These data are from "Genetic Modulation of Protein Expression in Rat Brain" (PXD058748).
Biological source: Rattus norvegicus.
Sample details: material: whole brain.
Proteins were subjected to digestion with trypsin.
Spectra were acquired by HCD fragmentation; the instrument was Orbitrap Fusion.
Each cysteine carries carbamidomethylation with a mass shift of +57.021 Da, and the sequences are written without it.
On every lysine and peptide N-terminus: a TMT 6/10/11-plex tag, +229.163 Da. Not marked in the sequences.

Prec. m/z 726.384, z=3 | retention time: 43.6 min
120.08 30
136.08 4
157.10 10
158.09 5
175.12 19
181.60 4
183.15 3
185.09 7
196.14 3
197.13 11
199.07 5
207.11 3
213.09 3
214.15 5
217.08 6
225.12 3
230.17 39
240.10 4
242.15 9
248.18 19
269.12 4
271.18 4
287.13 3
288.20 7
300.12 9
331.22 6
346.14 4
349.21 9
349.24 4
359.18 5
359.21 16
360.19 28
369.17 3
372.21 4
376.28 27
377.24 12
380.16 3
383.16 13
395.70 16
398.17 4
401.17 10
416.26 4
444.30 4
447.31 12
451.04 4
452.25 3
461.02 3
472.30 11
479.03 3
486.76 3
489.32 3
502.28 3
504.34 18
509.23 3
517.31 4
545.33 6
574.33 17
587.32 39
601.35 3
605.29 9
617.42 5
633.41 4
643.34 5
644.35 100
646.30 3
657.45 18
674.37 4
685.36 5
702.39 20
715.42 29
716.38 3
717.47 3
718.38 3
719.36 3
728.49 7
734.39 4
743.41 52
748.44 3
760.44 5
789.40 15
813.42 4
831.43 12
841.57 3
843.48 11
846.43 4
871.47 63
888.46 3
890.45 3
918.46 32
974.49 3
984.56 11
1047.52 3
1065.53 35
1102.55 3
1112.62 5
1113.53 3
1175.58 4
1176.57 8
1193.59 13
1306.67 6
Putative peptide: ELDGVQLQFSEQGTQIR - high
Mods: only the fixed ones; Molecular formula: C91[13C]4H154N25[15N]O32; Calculated mass: 2176.1327 Da; Share of listed intensity explained: 62%; Protein match: Golgin B1 (Golgb1, G3V6A8); Protein's organism: Rattus norvegicus; Neutral mass: 2176.130 Da; Order not shown by the fragments: none
Peaks accounted for: 120.08 immonium F, 157.10 int(GV), 158.09 y1-NH3+, 175.12 y1+, 199.07 int(SE-H2O), 214.15 int(QL-CO), 217.08 int(SE), 230.17 whole tag, 242.15 int(QL), 269.12 int(QGT-H2O), 271.18 y2-NH3+, 287.13 int(QGT), 288.20 y2+, 331.22 a1+, 359.21 b1+, 416.26 y3+, 444.30 a2+, 472.30 b2+, 517.31 y4+, 574.33 y5+, 587.32 b3+, 644.35 b4+, 685.36 y6-NH3+, 702.39 y6+, 715.42 a5+, 743.41 b5+, 813.42 y7-H2O+, 831.43 y7+, 843.48 a6+, 871.47 b6+, 918.46 y8+, 984.56 b7+, 1047.52 y9-H2O+, 1065.53 y9+, 1112.62 b8+, 1175.58 y10-H2O+, 1176.57 y10-NH3+, 1193.59 y10+, 1306.67 y11+